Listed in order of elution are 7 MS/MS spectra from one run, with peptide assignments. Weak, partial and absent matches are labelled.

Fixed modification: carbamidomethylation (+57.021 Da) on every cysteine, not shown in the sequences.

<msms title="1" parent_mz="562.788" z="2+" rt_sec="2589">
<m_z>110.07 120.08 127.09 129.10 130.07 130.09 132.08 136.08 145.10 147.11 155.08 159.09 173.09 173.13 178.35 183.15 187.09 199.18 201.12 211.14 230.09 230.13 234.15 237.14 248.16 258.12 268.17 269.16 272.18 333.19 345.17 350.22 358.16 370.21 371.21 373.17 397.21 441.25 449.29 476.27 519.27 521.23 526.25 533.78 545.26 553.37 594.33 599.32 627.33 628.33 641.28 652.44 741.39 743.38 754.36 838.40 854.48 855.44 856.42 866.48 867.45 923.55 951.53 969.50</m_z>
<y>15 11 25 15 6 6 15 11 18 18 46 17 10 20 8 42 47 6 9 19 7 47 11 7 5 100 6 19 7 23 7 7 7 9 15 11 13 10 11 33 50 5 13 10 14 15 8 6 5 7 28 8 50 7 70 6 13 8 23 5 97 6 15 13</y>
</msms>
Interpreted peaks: {"147.11": "y1", "234.15": "y2", "397.21": "y3", "526.25": "y4", "641.28": "y5", "754.36": "y6", "867.45": "y7", "258.12": "b2", "371.21": "b3", "599.32": "b5", "129.10": "y1-H2O", "130.09": "y1-NH3", "230.13": "a2", "358.16": "int LDE", "521.23": "int LDEY", "136.08": "immonium Y", "159.09": "immonium W"}
Ranking:
1) AWILDEYSK (very high)
Neutral mass: 1123.561 Da

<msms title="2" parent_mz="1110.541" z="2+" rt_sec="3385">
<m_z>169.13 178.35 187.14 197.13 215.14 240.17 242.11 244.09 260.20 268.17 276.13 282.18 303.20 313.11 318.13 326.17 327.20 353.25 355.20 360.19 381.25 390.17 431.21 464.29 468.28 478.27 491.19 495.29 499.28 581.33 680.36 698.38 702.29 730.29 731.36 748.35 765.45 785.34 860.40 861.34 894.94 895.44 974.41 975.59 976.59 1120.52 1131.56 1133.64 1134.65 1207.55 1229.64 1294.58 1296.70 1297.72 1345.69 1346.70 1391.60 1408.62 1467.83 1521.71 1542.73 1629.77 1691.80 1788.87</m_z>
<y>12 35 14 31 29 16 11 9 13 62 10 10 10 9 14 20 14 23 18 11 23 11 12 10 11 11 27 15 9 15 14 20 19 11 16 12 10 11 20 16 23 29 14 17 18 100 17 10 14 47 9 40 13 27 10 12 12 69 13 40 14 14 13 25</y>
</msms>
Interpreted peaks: {"581.33": "y5", "765.45": "y7", "975.59": "y9", "1133.64": "y11", "1296.70": "y12", "976.59": "y9 isotope", "1134.65": "y11 isotope"}
Ranking:
1) ESSCGCAGIYSAPIALSLYAK at M+2 (low)
Neutral mass: 2219.067 Da (M+2 peak)

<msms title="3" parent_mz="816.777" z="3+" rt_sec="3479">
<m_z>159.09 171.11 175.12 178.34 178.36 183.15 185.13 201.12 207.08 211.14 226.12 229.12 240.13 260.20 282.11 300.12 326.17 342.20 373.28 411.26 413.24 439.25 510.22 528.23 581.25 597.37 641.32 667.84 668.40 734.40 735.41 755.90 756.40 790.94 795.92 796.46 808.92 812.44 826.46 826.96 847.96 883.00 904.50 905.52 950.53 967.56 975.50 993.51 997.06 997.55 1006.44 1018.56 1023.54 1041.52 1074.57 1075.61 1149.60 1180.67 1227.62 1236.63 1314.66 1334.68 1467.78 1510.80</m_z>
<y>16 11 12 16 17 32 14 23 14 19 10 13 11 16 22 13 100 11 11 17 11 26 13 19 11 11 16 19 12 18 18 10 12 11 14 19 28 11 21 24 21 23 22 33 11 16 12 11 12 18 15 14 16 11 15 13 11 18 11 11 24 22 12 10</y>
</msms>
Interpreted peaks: {"260.20": "y2", "373.28": "y3", "597.37": "y5", "668.40": "y6", "967.56": "y8", "1180.67": "y11", "1510.80": "y14", "755.90": "y14++", "812.44": "y15++", "847.96": "y16++", "904.50": "y17++", "1018.56": "y19++", "300.12": "b3", "528.23": "b5", "641.32": "b6", "282.11": "b3-H2O", "510.22": "b5-H2O", "326.17": "int PLD", "342.20": "int LDI", "413.24": "int DIIA", "439.25": "int PLDI", "756.40": "y14++ isotope"}
Ranking:
1) DSPLDIIAINDTGGVK[+43.0058]QASHLLK (high)
Neutral mass: 2447.309 Da

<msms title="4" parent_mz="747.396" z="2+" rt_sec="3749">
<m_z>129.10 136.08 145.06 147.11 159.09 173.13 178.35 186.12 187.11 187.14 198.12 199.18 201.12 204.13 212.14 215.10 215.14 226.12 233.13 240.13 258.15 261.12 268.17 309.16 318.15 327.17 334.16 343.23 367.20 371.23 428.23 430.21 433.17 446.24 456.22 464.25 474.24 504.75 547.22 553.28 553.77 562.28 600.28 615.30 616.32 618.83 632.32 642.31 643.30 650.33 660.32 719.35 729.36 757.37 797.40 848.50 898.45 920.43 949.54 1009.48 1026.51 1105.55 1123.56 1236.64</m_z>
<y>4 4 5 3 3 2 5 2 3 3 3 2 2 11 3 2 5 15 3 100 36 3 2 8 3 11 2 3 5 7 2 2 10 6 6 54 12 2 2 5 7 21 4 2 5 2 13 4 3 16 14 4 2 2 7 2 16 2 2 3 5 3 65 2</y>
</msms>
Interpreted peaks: {"147.11": "y1", "204.13": "y2", "367.20": "y3", "464.25": "y4", "650.33": "y5", "797.40": "y6", "898.45": "y7", "1026.51": "y8", "1123.56": "y9", "562.28": "y9++", "1236.64": "y10", "618.83": "y10++", "145.06": "b1", "258.15": "b2", "371.23": "b3", "129.10": "y1-H2O", "186.12": "y2-H2O", "187.11": "y2-NH3", "446.24": "y4-H2O", "1009.48": "y8-NH3", "504.75": "y8-H2O++", "1105.55": "y9-H2O", "553.28": "y9-H2O++", "553.77": "y9-NH3++", "240.13": "b2-H2O", "343.23": "a3", "198.12": "int PQ-CO", "226.12": "int PQ", "233.13": "int PY-CO", "261.12": "int PY", "309.16": "int PQT-H2O", "318.15": "int PYG", "327.17": "int PQT", "334.16": "int FW", "474.24": "int PQTF", "660.32": "int PQTFW", "757.37": "int PQTFWP", "136.08": "immonium Y", "159.09": "immonium W"}
Ranking:
1) [+43.0058]-TLLPQTFWPYGK (high)
Neutral mass: 1492.777 Da

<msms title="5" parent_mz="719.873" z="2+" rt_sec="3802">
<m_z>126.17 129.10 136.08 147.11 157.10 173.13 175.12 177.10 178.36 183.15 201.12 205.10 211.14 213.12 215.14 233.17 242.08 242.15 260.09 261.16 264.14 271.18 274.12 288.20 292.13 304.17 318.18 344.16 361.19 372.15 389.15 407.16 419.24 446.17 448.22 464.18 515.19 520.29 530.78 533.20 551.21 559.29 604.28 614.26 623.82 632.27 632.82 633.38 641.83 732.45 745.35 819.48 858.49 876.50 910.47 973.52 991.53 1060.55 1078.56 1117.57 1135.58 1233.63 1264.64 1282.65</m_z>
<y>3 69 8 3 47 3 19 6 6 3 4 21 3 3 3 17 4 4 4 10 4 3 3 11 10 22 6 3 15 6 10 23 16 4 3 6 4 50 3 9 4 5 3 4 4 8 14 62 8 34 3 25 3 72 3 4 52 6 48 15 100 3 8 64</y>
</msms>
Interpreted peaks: {"175.12": "y1", "288.20": "y2", "419.24": "y3", "520.29": "y4", "633.38": "y5", "732.45": "y6", "819.48": "y7", "876.50": "y8", "991.53": "y9", "1078.56": "y10", "1135.58": "y11", "1282.65": "y12", "641.83": "y12++", "157.10": "b1", "304.17": "b2", "361.19": "b3", "448.22": "b4", "1264.64": "b12", "271.18": "y2-NH3", "858.49": "y8-H2O", "973.52": "y9-H2O", "1060.55": "y10-H2O", "530.78": "y10-H2O++", "1117.57": "y11-H2O", "559.29": "y11-H2O++", "632.82": "y12-H2O++", "129.10": "a1", "177.10": "int FG-CO", "205.10": "int FG", "215.14": "int IT", "242.08": "int GSD-H2O", "260.09": "int GSD", "274.12": "int FGS-H2O", "292.13": "int FGS", "407.16": "int FGSD"}
Ranking:
1) [+43.0058]-IFGSDGSVITMLR (high)
Neutral mass: 1437.731 Da

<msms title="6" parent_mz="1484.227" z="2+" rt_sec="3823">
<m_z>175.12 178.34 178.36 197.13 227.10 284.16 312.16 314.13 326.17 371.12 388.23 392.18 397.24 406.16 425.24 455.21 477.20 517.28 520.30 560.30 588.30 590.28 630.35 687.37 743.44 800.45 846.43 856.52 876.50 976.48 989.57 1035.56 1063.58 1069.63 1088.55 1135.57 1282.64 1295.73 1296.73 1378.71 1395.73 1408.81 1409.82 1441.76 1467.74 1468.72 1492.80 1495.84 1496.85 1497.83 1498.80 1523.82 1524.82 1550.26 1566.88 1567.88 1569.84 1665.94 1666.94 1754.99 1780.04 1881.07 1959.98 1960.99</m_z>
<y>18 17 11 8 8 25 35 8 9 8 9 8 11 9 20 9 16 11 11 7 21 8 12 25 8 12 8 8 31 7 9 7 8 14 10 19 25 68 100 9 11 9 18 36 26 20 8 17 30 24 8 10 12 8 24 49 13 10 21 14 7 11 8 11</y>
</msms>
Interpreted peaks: {"175.12": "y1", "989.57": "y9", "197.13": "b2-H2O"}
Ranking:
1) TICEDSDPMDVLVLMQEPVLTGSFLR at M+2 (low)
2) PVLRDM[+15.9949]WAVFLRNCSCQINSTDLR (very low)
The evidence is split between these peptides.
Neutral mass: 2966.439 Da (M+2 peak)

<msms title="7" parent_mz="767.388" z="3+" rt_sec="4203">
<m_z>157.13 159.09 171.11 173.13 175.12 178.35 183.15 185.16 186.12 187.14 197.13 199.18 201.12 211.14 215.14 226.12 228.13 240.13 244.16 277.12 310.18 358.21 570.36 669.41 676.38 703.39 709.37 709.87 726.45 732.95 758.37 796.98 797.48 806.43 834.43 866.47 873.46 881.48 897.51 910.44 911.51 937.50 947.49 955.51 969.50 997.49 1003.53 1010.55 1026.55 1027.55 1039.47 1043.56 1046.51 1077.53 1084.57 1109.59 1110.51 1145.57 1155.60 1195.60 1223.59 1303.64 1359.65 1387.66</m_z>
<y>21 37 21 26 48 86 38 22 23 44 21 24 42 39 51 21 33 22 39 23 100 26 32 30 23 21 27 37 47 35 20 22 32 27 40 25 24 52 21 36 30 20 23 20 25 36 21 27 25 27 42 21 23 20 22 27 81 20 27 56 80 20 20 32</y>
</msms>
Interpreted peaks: {"244.16": "y2", "358.21": "y3", "570.36": "y5", "726.45": "y7", "797.48": "y8", "1026.55": "y10", "1155.60": "y11", "703.39": "b6", "834.43": "b7", "997.49": "b8", "806.43": "a7", "969.50": "a8", "1027.55": "y10 isotope"}
Ranking:
1) RKDGVFMYFEDNAGVIVNPK at M+1 (moderate)
2) RKDGVFMYFEDN[+0.9840]AGVIVNPK (very low)
Deamidation and a 13C precursor both add about 1 Da.
Neutral mass: 2299.142 Da (M+1 peak)

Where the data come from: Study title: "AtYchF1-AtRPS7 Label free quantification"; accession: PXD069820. The sample derives from Arabidopsis thaliana. The enzyme used for digestion was trypsin. How were the spectra acquired? On Orbitrap Fusion Lumos, using HCD.